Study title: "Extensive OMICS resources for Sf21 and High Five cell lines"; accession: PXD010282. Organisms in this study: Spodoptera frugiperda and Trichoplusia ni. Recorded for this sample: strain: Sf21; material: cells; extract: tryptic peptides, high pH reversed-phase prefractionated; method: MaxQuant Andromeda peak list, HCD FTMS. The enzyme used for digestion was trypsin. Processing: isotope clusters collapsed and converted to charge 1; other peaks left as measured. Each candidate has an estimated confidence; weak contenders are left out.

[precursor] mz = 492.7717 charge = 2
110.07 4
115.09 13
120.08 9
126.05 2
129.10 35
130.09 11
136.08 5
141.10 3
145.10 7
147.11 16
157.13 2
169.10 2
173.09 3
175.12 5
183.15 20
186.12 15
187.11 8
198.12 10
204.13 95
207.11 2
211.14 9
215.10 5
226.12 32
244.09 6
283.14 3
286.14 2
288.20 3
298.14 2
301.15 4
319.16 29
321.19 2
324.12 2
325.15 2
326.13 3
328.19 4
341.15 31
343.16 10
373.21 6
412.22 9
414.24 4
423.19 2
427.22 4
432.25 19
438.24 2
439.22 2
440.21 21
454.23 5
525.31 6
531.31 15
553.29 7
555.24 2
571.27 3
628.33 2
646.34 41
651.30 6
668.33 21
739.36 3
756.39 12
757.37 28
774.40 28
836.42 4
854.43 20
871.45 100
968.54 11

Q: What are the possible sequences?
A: LPQDVLDGK (high)

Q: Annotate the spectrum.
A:
mz,ion
147.11,y(1)
204.13,y(2)
319.16,y(3)
432.25,y(4)
531.31,y(5)
646.34,y(6)
774.40,y(7)
871.45,y(8)
211.14,b(2)
454.23,b(4)
553.29,b(5)
129.10,y(1)-H2O
130.09,y(1)-NH3
186.12,y(2)-H2O
187.11,y(2)-NH3
301.15,y(3)-H2O
414.24,y(4)-H2O
628.33,y(6)-H2O
756.39,y(7)-H2O
757.37,y(7)-NH3
854.43,y(8)-NH3
427.22,y(8)-H2O++
321.19,b(3)-H2O
183.15,a(2)
525.31,a(5)
198.12,internal PQ-CO
215.10,internal DV
226.12,internal PQ
244.09,internal QD
328.19,internal DVL
341.15,internal PQD
343.16,internal QDV
440.21,internal PQDV
668.33,internal PQDVLD